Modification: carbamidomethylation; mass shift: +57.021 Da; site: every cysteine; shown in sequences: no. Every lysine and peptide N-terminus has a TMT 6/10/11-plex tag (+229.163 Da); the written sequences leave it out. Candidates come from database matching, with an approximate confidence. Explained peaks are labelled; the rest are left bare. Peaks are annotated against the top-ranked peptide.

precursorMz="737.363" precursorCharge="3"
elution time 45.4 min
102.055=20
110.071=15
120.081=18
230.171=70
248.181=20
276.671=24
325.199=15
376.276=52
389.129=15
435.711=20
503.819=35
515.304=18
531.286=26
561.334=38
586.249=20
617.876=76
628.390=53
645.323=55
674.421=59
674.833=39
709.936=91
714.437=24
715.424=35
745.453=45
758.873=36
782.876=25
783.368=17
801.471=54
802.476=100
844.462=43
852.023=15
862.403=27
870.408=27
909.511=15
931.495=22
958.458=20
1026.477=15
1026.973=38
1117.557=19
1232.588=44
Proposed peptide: unknown
Observed mass: 2209.067 Da

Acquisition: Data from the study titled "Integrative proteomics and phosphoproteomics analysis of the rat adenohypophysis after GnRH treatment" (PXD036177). Sample origin: Rattus norvegicus. Recorded for this sample: material: adenohypophysis; multiplexed conditions: negative control and GnRH (gonadorelin) treated. Digestion of the proteins employed trypsin. The spectra come from Q Exactive HF, and fragmentation was by HCD.